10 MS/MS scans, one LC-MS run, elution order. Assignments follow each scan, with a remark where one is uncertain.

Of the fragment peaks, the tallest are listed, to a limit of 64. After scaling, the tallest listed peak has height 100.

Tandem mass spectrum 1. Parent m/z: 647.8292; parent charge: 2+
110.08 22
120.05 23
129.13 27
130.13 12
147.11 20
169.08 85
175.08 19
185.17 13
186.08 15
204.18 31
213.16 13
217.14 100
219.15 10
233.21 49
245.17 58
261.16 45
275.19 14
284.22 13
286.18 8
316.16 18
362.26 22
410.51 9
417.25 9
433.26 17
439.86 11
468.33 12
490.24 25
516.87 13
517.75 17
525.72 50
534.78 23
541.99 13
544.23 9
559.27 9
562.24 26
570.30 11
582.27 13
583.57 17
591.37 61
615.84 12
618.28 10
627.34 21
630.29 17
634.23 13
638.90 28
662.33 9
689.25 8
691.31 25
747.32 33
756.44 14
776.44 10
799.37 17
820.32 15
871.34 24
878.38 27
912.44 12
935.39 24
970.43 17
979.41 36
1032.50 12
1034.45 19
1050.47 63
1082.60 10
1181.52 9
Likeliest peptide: LMATMK[+57.0215]EASAGK, likely, 75%
Fragment annotation: 147.11 is y1, 186.08 is y2-18, 204.18 is y2, 217.14 is a2, 245.17 is b2, 275.19 is y3, 316.16 is b3, 362.26 is y4, 417.25 is b4, 433.26 is y5, 439.86 is y8(2+), 490.24 is y9(2+), 525.72 is y10(2+), 544.23 is y6-18, 562.24 is y6, 591.37 is y11(2+), 638.90 is p-18(2+), 747.32 is y7, 878.38 is y8, 979.41 is y9, 1032.50 is y10-18, 1050.47 is y10, 1181.52 is y11

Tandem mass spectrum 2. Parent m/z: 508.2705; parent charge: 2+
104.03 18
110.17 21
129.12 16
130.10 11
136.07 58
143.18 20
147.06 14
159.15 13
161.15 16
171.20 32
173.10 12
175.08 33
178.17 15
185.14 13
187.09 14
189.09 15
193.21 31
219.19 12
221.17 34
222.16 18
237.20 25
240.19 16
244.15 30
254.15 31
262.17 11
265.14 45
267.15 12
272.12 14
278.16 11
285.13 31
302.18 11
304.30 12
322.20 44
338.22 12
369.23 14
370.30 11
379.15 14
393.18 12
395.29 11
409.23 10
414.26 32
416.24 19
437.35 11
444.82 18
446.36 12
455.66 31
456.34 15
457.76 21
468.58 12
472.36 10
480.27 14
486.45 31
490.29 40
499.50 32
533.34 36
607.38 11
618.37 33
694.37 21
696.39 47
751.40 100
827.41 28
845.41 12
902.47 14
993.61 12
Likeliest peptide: [+26.0157]-THGSALFTR, likely, 75%
Fragment annotation: 110.17 is H immonium, 175.08 is y1, 237.20 is a2, 265.14 is b2, 304.30 is y5(2+), 322.20 is b3, 409.23 is b4, 444.82 is y8(2+), 480.27 is b5, 499.50 is p-18(2+), 607.38 is y5, 694.37 is y6, 751.40 is y7

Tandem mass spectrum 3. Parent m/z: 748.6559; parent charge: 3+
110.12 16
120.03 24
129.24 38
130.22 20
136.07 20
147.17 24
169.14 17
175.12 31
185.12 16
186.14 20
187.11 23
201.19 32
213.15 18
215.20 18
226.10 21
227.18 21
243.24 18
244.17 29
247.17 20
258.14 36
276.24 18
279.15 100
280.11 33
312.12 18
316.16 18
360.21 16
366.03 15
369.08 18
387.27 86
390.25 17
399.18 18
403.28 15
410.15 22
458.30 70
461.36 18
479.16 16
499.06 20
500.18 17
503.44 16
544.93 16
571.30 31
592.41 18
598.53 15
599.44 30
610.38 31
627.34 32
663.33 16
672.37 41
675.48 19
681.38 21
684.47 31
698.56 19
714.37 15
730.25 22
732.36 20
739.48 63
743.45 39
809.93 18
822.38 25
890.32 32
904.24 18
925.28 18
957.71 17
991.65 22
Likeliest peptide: M[+31.9898]DMSLAEDAQETM[+15.9949]ATLAPDR, likely, 70% or MDM[+31.9898]SLAEDAQETM[+15.9949]ATLAPDR, long shot, 15%
The fragments leave the site open.
Fragment annotation, assuming the first: 136.07 is a1, 175.12 is y1, 279.15 is b2, 387.27 is y3, 410.15 is b3, 458.30 is y4, 479.16 is b4-18, 571.30 is y5, 610.38 is b5, 627.34 is b11(2+), 663.33 is b6-18, 672.37 is y6, 681.38 is b6, 743.45 is y7, 890.32 is y8, 925.28 is b8, 991.65 is y9

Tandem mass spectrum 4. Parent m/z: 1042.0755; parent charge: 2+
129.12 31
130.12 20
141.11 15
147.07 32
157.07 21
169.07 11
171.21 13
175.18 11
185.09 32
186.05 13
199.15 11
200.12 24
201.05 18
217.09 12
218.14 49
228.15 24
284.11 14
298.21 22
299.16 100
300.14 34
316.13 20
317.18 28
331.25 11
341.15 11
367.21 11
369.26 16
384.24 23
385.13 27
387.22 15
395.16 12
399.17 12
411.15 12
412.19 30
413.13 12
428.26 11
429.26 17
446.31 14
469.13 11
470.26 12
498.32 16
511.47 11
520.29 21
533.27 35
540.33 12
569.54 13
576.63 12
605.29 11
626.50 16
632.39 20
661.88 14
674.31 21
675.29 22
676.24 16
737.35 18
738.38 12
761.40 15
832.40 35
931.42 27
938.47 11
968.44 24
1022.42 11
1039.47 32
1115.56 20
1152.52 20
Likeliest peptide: ALNLQDK[+57.0215]QAIVAEVSEVAK, likely, 70%
Fragment annotation: 129.12 is y1-18, 147.07 is y1, 157.07 is a2, 185.09 is b2, 200.12 is y2-18, 218.14 is y2, 299.16 is b3, 317.18 is y3, 384.24 is a4, 395.16 is b4-17, 412.19 is b4, 446.31 is y4, 533.27 is y5, 540.33 is b5, 626.50 is b11(2+), 632.39 is y6, 761.40 is y7, 832.40 is y8, 931.42 is y9, 968.44 is b8, 1022.42 is b9-17, 1039.47 is b9, 1115.56 is y11, 1152.52 is b10

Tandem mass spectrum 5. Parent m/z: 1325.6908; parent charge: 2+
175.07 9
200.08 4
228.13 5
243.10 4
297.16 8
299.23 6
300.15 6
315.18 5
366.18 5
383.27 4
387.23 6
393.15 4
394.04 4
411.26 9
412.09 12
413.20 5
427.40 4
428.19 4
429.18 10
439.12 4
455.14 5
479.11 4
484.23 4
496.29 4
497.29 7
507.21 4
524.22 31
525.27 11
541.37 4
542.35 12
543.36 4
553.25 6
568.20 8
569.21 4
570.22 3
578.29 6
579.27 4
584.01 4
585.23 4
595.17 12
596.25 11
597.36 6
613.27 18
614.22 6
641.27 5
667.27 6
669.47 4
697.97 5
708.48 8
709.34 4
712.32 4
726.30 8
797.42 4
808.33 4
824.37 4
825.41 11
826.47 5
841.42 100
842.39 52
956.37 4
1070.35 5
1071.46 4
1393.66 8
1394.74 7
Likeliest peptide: EGQNIALVSDAGTPLINDPGYHLVR via the M+1 peak, near certain, 98%
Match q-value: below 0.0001
Fragment annotation: 175.07 is y1, 297.16 is b3-18, 315.18 is b3, 387.23 is y3, 411.26 is b4-18, 412.09 is b4-17, 429.18 is b4, 507.21 is y4-17, 524.22 is y4 or b5-18, 542.35 is b5, 543.36 is b5+i, 585.23 is a6, 595.17 is b6-18, 613.27 is b6, 614.22 is b6+i, 726.30 is b7, 797.42 is a8, 808.33 is b8-17, 824.37 is y7-17, 825.41 is b8, 826.47 is b8+i, 841.42 is y7, 842.39 is y7+i, 956.37 is y8, 1393.66 is y12, 1394.74 is y12+i

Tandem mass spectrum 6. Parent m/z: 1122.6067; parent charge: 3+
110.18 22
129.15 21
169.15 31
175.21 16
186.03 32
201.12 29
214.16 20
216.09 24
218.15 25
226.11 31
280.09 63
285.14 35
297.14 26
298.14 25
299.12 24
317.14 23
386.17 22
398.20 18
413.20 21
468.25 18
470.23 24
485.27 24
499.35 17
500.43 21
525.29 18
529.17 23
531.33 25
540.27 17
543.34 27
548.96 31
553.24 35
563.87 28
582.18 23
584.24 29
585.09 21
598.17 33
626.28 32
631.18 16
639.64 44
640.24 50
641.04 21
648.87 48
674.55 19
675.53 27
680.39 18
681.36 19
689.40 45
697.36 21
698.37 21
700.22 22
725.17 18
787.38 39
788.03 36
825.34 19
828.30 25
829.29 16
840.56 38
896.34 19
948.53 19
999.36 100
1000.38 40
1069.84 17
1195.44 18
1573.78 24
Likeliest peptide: SQTVHFQGNPVTVANVIPQAGSK[+57.0215]AQAFTLVAK, likely, 70%
Fragment annotation: 110.18 is H immonium, 129.15 is y1-18, 201.12 is y2-17, 216.09 is b2, 218.15 is y2, 317.14 is y3 or b3, 398.20 is b4-18, 413.20 is y4-17, 500.43 is b9(2+), 531.33 is y5, 548.96 is b10(2+), 553.24 is b5, 598.17 is b11(2+), 639.64 is y12(2+), 648.87 is b12(2+), 700.22 is b6, 787.38 is y15(2+), 828.30 is b7, 829.29 is b7+i, 840.56 is b16(2+), 948.53 is y9, 999.36 is b9, 1000.38 is b9+i, 1195.44 is b11, 1573.78 is y15

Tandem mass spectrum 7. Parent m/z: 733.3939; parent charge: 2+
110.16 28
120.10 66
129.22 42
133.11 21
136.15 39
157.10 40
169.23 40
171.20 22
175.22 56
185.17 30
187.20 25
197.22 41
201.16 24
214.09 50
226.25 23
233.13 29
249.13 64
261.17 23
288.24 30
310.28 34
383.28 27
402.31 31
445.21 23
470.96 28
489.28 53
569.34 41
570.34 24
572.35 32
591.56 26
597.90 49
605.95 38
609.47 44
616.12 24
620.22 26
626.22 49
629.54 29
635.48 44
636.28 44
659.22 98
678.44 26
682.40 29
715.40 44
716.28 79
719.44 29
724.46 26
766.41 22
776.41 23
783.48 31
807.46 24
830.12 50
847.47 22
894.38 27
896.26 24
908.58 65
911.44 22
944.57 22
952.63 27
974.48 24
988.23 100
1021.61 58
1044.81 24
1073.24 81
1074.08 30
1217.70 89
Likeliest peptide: TM[+15.9949]PVITEVSGFIR, near certain, 99%
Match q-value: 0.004 | Peptide ends: one end was not made by the enzyme
Fragment annotation: 120.10 is F immonium, 157.10 is y1-18, 175.22 is y1, 249.13 is b2, 288.24 is y2, 445.21 is b4, 609.47 is y11(2+), 678.44 is y6, 724.46 is p-18(2+), 807.46 is y7, 908.58 is y8, 974.48 is b9, 1021.61 is y9, 1217.70 is y11

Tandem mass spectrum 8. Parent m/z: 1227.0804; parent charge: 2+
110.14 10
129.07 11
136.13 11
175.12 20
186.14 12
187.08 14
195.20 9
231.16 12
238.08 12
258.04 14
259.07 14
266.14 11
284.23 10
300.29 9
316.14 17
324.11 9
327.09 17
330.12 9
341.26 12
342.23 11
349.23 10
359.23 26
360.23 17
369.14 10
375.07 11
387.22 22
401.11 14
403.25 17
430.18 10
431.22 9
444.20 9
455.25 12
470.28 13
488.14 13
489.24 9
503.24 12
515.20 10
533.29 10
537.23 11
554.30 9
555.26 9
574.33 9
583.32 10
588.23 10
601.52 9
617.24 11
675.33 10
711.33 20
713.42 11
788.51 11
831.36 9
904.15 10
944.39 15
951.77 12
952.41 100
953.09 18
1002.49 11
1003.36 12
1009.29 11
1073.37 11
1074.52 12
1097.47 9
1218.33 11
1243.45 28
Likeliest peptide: AGEEFTIDVTFPE[+14.0157]EYHAENLK, long shot, 30% or AGEEFTIDVTFPEE[+14.0157]YHAENLK, long shot, 5%
The fragments leave the site open.
Fragment annotation, assuming the first: 110.14 is H immonium, 129.07 is b2 or y1-18, 136.13 is Y immonium, 258.04 is b3, 359.23 is a4, 369.14 is b4-18, 387.22 is b4, 503.24 is y4, 574.33 is y5, 617.24 is b6-18, 711.33 is y6, 944.39 is b9-18, 1003.36 is y8, 1218.33 is p-18(2+), 1243.45 is y10

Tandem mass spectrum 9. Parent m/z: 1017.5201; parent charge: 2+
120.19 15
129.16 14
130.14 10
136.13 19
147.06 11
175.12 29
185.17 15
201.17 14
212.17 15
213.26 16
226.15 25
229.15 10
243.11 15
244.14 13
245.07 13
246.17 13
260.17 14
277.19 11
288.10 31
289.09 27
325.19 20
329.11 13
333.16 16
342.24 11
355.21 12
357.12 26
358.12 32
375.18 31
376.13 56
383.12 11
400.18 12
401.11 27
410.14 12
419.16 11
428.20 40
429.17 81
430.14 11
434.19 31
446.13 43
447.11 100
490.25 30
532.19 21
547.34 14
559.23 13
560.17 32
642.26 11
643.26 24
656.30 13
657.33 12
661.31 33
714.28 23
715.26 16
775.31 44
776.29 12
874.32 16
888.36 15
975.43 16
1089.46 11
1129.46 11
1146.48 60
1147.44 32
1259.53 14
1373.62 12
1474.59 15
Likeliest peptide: [+26.0157]-FDSAITNLGNTVTNLNSAR, likely, 75% or [+26.0157]-FDSAITNLGNTVTNNLSAR, long shot, 10%
These differ by one swap of neighbours.
Fragment annotation, assuming the first: 175.12 is y1, 229.15 is y2-17, 246.17 is y2, 289.09 is b2, 333.16 is y3, 358.12 is b3-18, 376.13 is b3, 419.16 is a4, 429.17 is b4-18 or y4-18, 447.11 is y4 or b4, 532.19 is a5, 560.17 is b5 or y5, 643.26 is b6-18, 656.30 is y6-18, 661.31 is b6, 775.31 is y7 or b7, 874.32 is y8, 888.36 is b8, 975.43 is y9, 1089.46 is y10, 1129.46 is y11-17, 1146.48 is y11, 1147.44 is y11+i, 1259.53 is b12 or y12, 1373.62 is y13, 1474.59 is b14 or y14

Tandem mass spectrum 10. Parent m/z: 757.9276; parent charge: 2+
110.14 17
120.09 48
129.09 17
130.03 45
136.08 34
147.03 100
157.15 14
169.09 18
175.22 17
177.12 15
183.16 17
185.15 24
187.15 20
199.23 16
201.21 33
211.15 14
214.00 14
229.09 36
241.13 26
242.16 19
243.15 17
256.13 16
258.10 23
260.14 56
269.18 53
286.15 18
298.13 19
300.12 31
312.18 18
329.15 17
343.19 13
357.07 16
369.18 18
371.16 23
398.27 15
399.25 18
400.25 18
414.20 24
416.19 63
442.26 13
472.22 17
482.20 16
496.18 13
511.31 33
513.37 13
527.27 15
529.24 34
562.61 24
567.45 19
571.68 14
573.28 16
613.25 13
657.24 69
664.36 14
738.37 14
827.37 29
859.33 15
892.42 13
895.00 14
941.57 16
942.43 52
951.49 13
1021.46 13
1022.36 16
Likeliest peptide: [+26.0157]-ELFLQVADISLLQ, very likely, 90%
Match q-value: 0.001
Fragment annotation: 120.09 is F immonium, 129.09 is y1-18, 130.03 is y1-17, 147.03 is y1, 241.13 is a2, 260.14 is y2, 269.18 is b2, 416.19 is b3, 442.26 is y4-18, 511.31 is b4-18, 529.24 is b4, 573.28 is y5, 657.24 is b5, 738.37 is b6-18, 827.37 is b7, 942.43 is b8

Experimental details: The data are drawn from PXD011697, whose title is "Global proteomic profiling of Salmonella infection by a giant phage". The sample originates from Salmonella phage SPN3US. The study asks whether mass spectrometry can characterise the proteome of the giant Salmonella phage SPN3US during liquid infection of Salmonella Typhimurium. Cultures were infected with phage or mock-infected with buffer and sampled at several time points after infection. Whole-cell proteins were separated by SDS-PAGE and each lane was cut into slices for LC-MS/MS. Sample conditions: material: cells; medium: M9CA medium with glucose. For digestion, trypsin was used. Spectrometer: Orbitrap Fusion Lumos. The fragment scans are low resolution (about ±0.5 m/z).